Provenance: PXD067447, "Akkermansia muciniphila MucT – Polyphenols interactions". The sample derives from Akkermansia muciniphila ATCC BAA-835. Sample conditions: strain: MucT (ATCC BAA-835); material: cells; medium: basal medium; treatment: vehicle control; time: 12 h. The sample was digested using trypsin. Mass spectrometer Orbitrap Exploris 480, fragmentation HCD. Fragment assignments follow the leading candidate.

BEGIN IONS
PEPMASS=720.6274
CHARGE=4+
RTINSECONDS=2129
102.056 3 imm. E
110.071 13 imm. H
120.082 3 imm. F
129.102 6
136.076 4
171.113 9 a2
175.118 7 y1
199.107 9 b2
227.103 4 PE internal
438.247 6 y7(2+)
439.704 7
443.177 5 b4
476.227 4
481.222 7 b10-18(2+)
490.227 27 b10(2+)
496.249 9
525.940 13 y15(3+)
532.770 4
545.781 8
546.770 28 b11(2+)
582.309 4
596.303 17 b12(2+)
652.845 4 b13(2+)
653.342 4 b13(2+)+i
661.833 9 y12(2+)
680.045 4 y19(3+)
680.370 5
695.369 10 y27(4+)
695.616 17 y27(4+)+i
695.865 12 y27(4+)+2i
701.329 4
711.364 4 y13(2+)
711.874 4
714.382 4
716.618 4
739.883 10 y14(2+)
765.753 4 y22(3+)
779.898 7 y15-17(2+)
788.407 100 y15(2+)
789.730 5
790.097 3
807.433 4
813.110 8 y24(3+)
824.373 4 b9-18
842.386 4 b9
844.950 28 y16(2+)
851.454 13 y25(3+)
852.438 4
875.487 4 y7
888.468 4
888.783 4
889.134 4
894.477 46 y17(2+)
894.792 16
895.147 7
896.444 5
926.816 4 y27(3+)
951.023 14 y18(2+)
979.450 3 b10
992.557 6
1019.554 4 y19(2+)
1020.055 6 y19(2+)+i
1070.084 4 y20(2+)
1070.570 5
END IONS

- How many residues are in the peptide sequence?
  Number of residues: 28.

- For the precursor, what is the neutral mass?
  2878.480 Da, which is the difference m/z − 1.00728 multiplied by 4.

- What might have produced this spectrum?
  TPEDAAGVTHLVLPGVGAFGDCAEKLRR (high)